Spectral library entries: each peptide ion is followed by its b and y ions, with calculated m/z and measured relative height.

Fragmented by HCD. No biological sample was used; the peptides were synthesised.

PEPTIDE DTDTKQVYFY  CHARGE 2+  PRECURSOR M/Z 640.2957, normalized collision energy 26
182.08	60	y1
217.08	10	b2
329.15	79	y2
332.11	2	b3
394.69	4	b7(2+)
433.16	6	b4
476.22	13	b8(2+)
492.21	7	y3
549.76	4	b9(2+)
561.25	3	b5
689.31	14	b6
719.34	1	y5
788.38	62	b7
847.43	7	y6
948.48	6	y7
951.44	100	b8
1063.51	15	y8
1098.51	35	b9

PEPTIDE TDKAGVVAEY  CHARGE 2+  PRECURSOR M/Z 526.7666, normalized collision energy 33
182.08	100	y1
217.08	4	b2
311.12	5	y2
336.19	4	b7(2+)
345.18	6	b3
371.71	2	b8(2+)
382.16	3	y3
416.21	10	b4
436.23	3	b9(2+)
473.24	5	b5
481.23	2	y4
572.30	30	b6
580.30	1	y5
671.37	27	b7
742.41	20	b8
836.45	3	y8
871.45	9	b9

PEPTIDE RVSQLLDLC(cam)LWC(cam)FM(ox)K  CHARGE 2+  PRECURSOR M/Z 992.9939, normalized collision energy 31
147.11	25	y1
294.15	47	y2
441.22	41	y3
471.27	5	b4
543.29	6	b9(2+)
584.35	6	b5
599.83	7	b10(2+)
601.25	32	y4
692.87	8	b11(2+)
697.44	25	b6
772.89	14	b12(2+)
787.33	25	y5
812.46	100	b7
925.55	30	b8
1060.44	6	y7
1085.58	35	b9
1173.53	21	y8
1198.66	75	b10
1384.74	59	b11
1544.77	26	b12
1691.84	19	b13

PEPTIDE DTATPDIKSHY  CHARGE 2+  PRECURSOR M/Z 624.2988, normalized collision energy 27
182.08	2	y1
217.08	13	b2
288.12	17	b3
319.14	5	y2
389.17	23	b4
406.17	7	y3
430.22	27	y7(2+)
480.74	17	y8(2+)
516.26	8	y9(2+)
533.76	6	b10(2+)
534.27	9	y4
566.79	4	y10(2+)
647.35	10	y5
762.38	5	y6
842.43	2	b8
859.43	100	y7
929.46	2	b9
960.48	14	y8
1031.52	10	y9

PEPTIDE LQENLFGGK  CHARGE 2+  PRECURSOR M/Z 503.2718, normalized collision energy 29
147.11	2	y1
204.13	3	y2
242.15	33	b2
261.16	21	y3
371.19	3	b3
408.22	21	y4
446.73	9	y8(2+)
485.24	2	b4
521.31	7	y5
598.32	1	b5
635.35	18	y6
764.39	100	y7
892.45	19	y8

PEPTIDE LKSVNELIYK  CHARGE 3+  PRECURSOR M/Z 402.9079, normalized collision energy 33
147.11	55	y1
212.13	2	y3(2+)
242.19	11	b2
271.67	2	b5(2+)
310.18	100	y2
329.22	6	b3
336.19	2	b6(2+)
423.26	41	y3
428.29	4	b4
536.34	16	y4
542.33	5	b5
547.32	3	y9(2+)
665.39	7	y5
671.37	12	b6
779.43	3	y6
784.46	3	b7
965.53	2	y8

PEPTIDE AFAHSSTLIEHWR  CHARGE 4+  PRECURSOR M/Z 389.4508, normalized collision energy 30
175.12	23	y1
219.11	10	b2
249.63	24	y3(2+)
314.15	6	y4(2+)
361.20	41	y2
370.70	14	y5(2+)
422.55	28	y10(3+)
427.24	8	y6(2+)
446.23	8	y11(3+)
477.76	6	y7(2+)
495.25	8	y12(3+)
498.26	67	y3
521.28	7	y8(2+)
564.79	17	y9(2+)
627.30	100	y4
633.32	7	y10(2+)
740.38	57	y5
853.47	11	y6
954.52	5	y7
1041.55	5	y8
1128.58	3	y9

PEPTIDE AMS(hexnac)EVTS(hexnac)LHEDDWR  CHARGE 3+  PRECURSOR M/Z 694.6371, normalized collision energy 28
175.12	5	y1
203.08	18	b2
361.20	100	y2
429.18	1	y6(2+)
476.23	11	y3
591.25	7	y4
720.29	16	y5
721.31	4	b5
730.84	2	y10(2+)
803.84	1	b11(2+)
857.35	37	y6
940.41	14	y12(2+)
970.44	10	y7
1260.55	2	y8
1361.60	7	y9
1362.61	5	b9
1460.67	2	y10

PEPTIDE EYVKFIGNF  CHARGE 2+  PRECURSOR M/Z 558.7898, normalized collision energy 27
166.09	100	y1
280.13	20	y2
293.11	27	b2
337.15	23	y3
392.18	6	b3
450.23	5	y4
520.28	6	b4
597.30	8	y5
667.34	14	b5
725.40	65	y6
780.43	18	b6
824.47	71	y7
837.45	10	b7
951.49	20	b8
987.53	6	y8

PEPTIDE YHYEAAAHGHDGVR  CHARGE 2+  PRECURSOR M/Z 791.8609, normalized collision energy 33
175.12	8	y1
301.13	100	b2
331.21	45	y3
389.19	1	y7(2+)
446.24	5	y4
460.23	2	y9(2+)
464.19	31	b3
495.75	4	y10(2+)
583.29	5	y5
593.24	12	b4
626.76	1	b11(2+)
640.32	21	y6
641.80	29	y12(2+)
664.27	8	b5
710.33	31	y13(2+)
735.31	10	b6
777.38	28	y7
806.35	10	b7
848.41	19	y8
919.45	24	y9
943.41	5	b8
990.49	27	y10
1119.53	35	y11
1137.49	2	b10
1252.51	9	b11
1282.59	61	y12
1408.60	3	b13

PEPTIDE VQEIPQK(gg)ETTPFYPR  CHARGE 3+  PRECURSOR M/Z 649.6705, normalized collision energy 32
175.12	3	y1
228.13	51	b2
272.17	19	y2
340.18	17	y5(2+)
357.18	51	b3
390.71	2	y6(2+)
435.24	13	y3
469.26	3	b7(2+)
470.26	8	b4
582.30	12	y4
584.30	1	b9(2+)
626.82	3	y9(2+)
679.36	95	y5
683.35	2	b11(2+)
690.85	3	y10(2+)
739.38	100	y11(2+)
780.40	22	y6
795.92	6	y12(2+)
881.45	35	y7
1010.49	27	y8
1252.63	17	y9
1380.69	2	y10
1477.74	6	y11